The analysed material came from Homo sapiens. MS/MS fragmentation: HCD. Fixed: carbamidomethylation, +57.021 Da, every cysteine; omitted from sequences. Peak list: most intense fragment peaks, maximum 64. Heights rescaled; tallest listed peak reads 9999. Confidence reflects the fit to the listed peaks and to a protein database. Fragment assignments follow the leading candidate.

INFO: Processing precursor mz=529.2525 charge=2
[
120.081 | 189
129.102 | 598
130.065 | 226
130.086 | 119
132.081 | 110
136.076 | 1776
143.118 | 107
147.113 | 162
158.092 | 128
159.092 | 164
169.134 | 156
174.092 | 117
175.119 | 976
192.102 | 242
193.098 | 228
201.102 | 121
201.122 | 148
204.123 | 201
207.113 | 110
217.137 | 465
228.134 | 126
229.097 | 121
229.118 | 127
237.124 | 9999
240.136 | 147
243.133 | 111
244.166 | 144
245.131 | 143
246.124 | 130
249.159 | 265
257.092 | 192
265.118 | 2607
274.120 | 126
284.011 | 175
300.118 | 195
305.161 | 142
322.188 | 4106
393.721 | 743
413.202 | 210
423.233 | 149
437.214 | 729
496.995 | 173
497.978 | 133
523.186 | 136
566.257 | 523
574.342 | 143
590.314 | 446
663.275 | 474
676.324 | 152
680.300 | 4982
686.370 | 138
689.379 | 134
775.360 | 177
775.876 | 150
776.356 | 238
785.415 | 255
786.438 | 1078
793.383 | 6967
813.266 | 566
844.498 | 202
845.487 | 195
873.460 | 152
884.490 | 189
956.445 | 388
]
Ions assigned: 175.12 [y1] | 322.19 [y2] | 437.21 [y3] | 566.26 [y4] | 680.30 [y5] | 793.38 [y6] | 956.45 [y7] | 265.12 [b2] | 158.09 [y1-NH3] | 305.16 [y2-NH3] | 663.28 [y5-NH3] | 776.36 [y6-NH3] | 237.12 [a2] | 228.13 [internal IN] | 120.08 [Imm-F] | 136.08 [Imm-Y]
Call: TYINEDFR, very high, 99%
Mods: none
Theoretical neutral mass: 1056.4876 Da
Share of listed intensity explained: 76%
Cleavages seen: 7 of 7
From protein: Leucine zipper putative tumor suppressor 2 (LZTS2, Q9BRK4)
Order not shown by the fragments: none